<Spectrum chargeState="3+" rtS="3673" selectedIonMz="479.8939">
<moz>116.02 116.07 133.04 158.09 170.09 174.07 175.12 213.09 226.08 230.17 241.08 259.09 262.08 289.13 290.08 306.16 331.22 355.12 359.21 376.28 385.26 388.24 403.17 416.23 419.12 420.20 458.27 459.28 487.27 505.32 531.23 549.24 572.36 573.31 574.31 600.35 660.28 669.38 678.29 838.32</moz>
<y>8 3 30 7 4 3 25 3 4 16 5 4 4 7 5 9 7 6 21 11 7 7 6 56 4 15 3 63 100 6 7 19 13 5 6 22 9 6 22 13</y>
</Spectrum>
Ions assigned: y1 +R at 175.12; y2 +M at 306.16; y3 +N at 420.20; y4 +E at 549.24; y5 +E at 678.29; y6 +C[Carbamidomethyl] at 838.32; b1 +[TMT6plex]-E at 359.21; b2 +G at 416.23; b3 +A at 487.27; b4 +L at 600.35; y1-NH3 at 158.09; y2-NH3 at 289.13; y3-NH3 at 403.17; y4-H2O at 531.23; y5-H2O at 660.28; a1 at 331.22; a2 at 388.24; a3 at 459.28; a4 at 572.36; int. EE-H2O at 241.08; int. EE at 259.09; int. C[Carbamidomethyl]E-CO at 262.08; int. C[Carbamidomethyl]E at 290.08; int. C[Carbamidomethyl]EE at 419.12; imm C(cam) at 133.04; intact tag at 230.17
Candidates, best first:
1) [TMT6plex]-EGALC[Carbamidomethyl]EENMR | 99%
PTMs: a TMT 6/10/11-plex tag on the N-terminus and carbamidomethylation on C5
Chemical formula: C54[13C]4H97N16[15N]O21S2
Theoretical neutral mass: 1436.6591 Da
Error: +0.5 ppm
Matched intensity: 87%
Protein: Elongation factor 2 (EEF2, P13639)
Residues: 689-698
Precursor neutral mass: 1436.660 Da

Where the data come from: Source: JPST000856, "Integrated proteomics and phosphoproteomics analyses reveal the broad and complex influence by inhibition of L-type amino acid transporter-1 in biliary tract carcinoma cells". Sample organism: Homo sapiens. The sample: strain: KKU-100; material: biliary tract cancer cells; extract: whole proteome. For digestion, trypsin was used. The spectra were recorded on Q Exactive.